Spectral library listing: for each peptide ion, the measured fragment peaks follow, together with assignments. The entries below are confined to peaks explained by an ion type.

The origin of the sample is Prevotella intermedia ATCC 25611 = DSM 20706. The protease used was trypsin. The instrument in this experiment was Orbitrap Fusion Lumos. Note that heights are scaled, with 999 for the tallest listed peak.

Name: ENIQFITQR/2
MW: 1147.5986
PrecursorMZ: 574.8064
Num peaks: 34
84.0440 52 Imm-E-18
86.0960 227 Imm-L/I
101.0705 56 Imm-Q
102.0545 91 a1
120.0804 41 Imm-F
175.1186 171 y1
216.0975 41 a2
226.0820 321 b2-18
227.0661 46 b2-17
230.1133 27 TQ internal
242.1497 106 IQ internal
244.0925 521 b2
276.1340 25 QF internal
286.1504 35 y2-17
303.1773 95 y2
329.1825 21 a3
339.1660 215 b3-18
340.1492 34 b3-17
356.1928 66 NIQ internal
357.1764 78 b3
387.1984 70 y3-17
387.7161 137 y6-18(2+)
404.2249 470 y3
467.2250 72 b4-18
500.2823 25 y4-17
517.3088 437 y4
614.2932 33 b5-18
647.3516 35 y5-17
664.3773 999 y5
774.4246 60 y6-18
775.4095 235 y6-17
792.4352 776 y6
905.5190 273 y7
1019.5573 22 y8
How sure: 99%

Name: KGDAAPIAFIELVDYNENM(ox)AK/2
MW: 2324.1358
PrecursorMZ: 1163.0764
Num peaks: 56
129.1018 203 y1-18
183.1486 160 PI-28 internal
211.1437 126 PI internal
218.1494 82 y2
244.0923 192 NE internal
282.1809 238 API internal
283.1396 143 b3-18
301.1501 309 b3
301.1870 113 y3-64
315.1297 148 GDAA internal
344.1922 84 a4
354.1769 192 b4-18
365.1845 143 y3
372.1874 325 b4
415.2295 628 a5
425.2140 158 b5-18
429.2494 219 PIAF internal
443.2245 999 b5
479.2279 200 y4
540.2776 106 b6
542.3324 107 PIAFI internal
544.2722 109 y5-64
608.2706 79 y5
625.3668 209 a7
653.3613 296 b7
658.3158 202 y6-64
671.3762 234 PIAFIE internal
696.4042 75 a8
722.3128 140 y6
724.3981 282 b8
821.3778 344 y7-64
871.4661 298 b9
885.3757 251 y7
936.4034 276 y8-64
984.5501 220 b10
1000.4020 235 y8
1035.4729 151 y9-64
1099.4725 183 y9
1113.5908 172 b11
1131.0724 161 parent-64(2+)
1131.5725 265 parent-64(2+) isotope
1148.5564 160 y10-64
1212.5527 109 y10
1226.6807 95 b12
1277.5994 235 y11-64
1325.7439 133 b13
1341.5942 153 y11
1390.6829 164 y12-64
1440.7695 135 b14
1454.6781 132 y12
1537.7489 208 y13-64
1601.7444 109 y13
1608.7849 168 y14-64
1672.7821 95 y14
1818.9238 316 y16-64
1882.9124 142 y16
How sure: 99%

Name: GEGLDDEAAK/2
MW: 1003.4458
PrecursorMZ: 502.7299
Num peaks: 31
84.0441 34 Imm-E-18
84.0804 95 Imm-K-17
86.0960 217 Imm-L/I
102.0546 109 Imm-E
129.1019 300 y1-18
130.0859 144 y1-17
143.1175 232 GL-28 internal
147.1124 285 y1
159.0761 830 a2
171.1124 91 GL internal
187.0710 665 b2
200.1392 43 y2-18
218.1495 246 y2
226.0821 38 b3-18
231.0607 48 DD internal
244.0924 263 b3
286.1390 32 GLD internal
289.1867 180 y3
316.1131 56 DEA internal
329.1814 105 a4
357.1760 42 b4
360.1030 76 DDE internal
400.2179 44 y4-18
418.2291 142 y4
431.1401 96 DDEA internal
493.7243 138 parent-18(2+)
533.2557 200 y5
630.2703 34 y6-18
648.2822 821 y6
761.3657 125 y7
818.3864 999 y8
How sure: 99%

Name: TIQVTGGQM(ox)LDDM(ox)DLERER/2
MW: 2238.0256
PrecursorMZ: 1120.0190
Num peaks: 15
175.1184 182 y1
187.1435 109 a2
215.1386 87 b2
304.1613 56 y2
343.1966 186 b3
442.2640 59 b4
460.2597 79 y3
543.3119 47 b5
582.3185 38 b6-18
702.3886 268 y5
900.4522 206 y7-64
964.4468 71 y7
1015.4735 144 y8-64
1088.0179 999 parent-64(2+)
1130.5000 46 y9-64
How sure: 99%